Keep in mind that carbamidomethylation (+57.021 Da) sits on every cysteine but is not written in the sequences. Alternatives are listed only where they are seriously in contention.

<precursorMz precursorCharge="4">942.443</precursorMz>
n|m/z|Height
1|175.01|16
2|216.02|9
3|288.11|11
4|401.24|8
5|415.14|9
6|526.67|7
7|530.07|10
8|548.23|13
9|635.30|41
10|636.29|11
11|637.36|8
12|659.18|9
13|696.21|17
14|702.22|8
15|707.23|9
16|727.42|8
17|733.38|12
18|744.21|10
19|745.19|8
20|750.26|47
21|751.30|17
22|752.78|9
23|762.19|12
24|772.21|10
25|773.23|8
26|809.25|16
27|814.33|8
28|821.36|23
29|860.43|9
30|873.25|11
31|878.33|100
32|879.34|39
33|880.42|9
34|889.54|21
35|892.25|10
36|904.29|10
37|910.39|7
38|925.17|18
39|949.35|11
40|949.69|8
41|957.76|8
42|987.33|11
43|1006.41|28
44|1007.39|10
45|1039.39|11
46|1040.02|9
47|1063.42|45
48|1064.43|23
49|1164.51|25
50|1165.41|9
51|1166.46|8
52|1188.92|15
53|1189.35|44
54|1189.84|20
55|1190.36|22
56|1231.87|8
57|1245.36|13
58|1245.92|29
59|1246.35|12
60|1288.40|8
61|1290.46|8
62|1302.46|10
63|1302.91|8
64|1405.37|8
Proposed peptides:
#1 GGKGDDELTGGMGDDYLIGDHGTDILTGGAGADSFILR (almost certain)
Intensity explained: 64%; Protein: peptidylprolyl isomerase (Tery_2705, Q111D0); Species: Trichodesmium erythraeum; Order not shown by the fragments: G1-D5, M12-D14, Y16-D24
Fragment assignments: y1 = 175.01; y2 = 288.11; y3 = 401.24; b5 = 415.14; b6 = 530.07; y4 = 548.23; y5 = 635.30; y5 iso1 = 636.29; b7 = 659.18; a8 = 744.21; y6 = 750.26; y6 iso1 = 751.30; b8 = 772.21; y7 = 821.36; y8-H2O = 860.43; b9 = 873.25; y8 = 878.33; y8 iso1 = 879.34; y9 = 949.35; b11 = 987.33; y10 = 1006.41; y10 iso1 = 1007.39; y11 = 1063.42; y11 iso1 = 1064.43; y12 = 1164.51; y12 iso1 = 1165.41; b24(2+) = 1189.35; b25(2+) = 1245.92; b14 = 1290.46; b26(2+) = 1302.46; b15 = 1405.37

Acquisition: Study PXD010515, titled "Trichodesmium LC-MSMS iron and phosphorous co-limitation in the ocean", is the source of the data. Source organism: Trichodesmium erythraeum IMS101. Sample conditions: strain: IMS101. The peptides result from digestion with trypsin. Data were collected on Orbitrap Fusion. Fragment m/z values are accurate only to about 0.5.